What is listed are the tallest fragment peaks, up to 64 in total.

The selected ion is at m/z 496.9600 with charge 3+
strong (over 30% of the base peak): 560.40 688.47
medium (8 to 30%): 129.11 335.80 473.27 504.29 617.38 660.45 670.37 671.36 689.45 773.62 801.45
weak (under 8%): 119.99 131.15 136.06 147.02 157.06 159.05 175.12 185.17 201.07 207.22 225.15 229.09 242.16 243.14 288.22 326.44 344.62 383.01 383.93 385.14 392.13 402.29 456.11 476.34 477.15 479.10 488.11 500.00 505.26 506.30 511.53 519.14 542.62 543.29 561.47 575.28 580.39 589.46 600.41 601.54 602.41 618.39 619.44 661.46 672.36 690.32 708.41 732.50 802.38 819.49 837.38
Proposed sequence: RLAYLALQSANLR - confident
PTMs: none
Formula: C66H113N21O18
Monoisotopic mass: 1487.8572 Da
Precursor error: +0.6 ppm
Matched intensity: 68%
Cleavages seen: 7 of 12
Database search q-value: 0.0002
Source protein: Carbamoyl phosphate synthase large chain (carB, A0A7Y7QRS0)
Precursor neutral mass: 1487.858 Da
Order not fixed by the main ion series: R1-Y4, A6-Q8
Fragment matches: 129.11 is a1; 136.06 is immonium Y; 175.12 is y1; 242.16 is a2; 288.22 is y2; 335.80 is b6-H2O^2+ or y6-H2O^2+; 402.29 is y3; 473.27 is y4; 504.29 is b4; 505.26 is b4 iso1; 560.40 is y5; 561.47 is y5 iso1; 617.38 is b5; 618.39 is b5 iso1; 660.45 is a6; 670.37 is b6-H2O or y6-H2O; 671.36 is y6-NH3 or b6-NH3; 688.47 is b6 or y6; 801.45 is y7 or b7

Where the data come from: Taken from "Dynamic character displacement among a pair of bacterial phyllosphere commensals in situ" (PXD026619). Species listed for the study: Rhizobium sp. Leaf68 and Sphingomonas sp. Leaf257. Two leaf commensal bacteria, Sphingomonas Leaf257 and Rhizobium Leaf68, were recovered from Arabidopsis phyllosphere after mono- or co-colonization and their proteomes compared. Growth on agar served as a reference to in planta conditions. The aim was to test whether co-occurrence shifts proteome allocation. Proteolysis was carried out with trypsin. These are HCD spectra acquired on Orbitrap Fusion. Fragment m/z values are accurate only to about 0.5.